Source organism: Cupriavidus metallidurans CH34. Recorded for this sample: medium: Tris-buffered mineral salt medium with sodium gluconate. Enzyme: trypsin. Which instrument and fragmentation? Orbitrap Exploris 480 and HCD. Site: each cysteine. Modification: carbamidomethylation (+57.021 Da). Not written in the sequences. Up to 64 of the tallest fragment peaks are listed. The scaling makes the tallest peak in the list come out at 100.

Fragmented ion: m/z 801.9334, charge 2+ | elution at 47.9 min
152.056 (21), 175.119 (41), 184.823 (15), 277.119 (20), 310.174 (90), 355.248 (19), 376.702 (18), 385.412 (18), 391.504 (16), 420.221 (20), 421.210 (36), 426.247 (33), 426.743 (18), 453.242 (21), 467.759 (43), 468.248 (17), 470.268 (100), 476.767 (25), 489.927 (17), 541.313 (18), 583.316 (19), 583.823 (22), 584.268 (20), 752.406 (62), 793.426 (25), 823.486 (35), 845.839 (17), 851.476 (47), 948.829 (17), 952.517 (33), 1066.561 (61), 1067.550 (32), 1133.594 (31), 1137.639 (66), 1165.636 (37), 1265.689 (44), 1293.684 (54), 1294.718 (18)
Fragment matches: y2 +YK = 310.174; y10 = 1133.594; b3 +RVV = 355.248; b4 +D = 470.268; b5 +A = 541.313; b7 +PN = 752.406; b7 2+ = 376.702; b8 +V = 851.476; b8 2+ = 426.247; b9 +T = 952.517; b9 2+ = 476.767; b10 +N = 1066.561; b11 +V = 1165.636; b11 2+ = 583.316; b12 +Q = 1293.684; y3-H2O = 420.221; y3-NH3 = 421.210; b4-NH3 = 453.242; b9-H2O 2+ = 467.759; b9-NH3 2+ = 468.248; a11 = 1137.639; a12 = 1265.689; precursor-NH3 2+ = 793.426; b11 2+ isotope = 583.823
Proposed peptide: RVVDAPNVTNVQYK - confident
PTMs: none; Theoretical neutral mass: 1601.8526 Da; Precursor mass error: -0.2 ppm; Matched intensity: 76%; Backbone bonds with an ion: 9 of 13; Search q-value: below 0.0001; Taxon: Cupriavidus metallidurans; Measured neutral mass: 1601.852 Da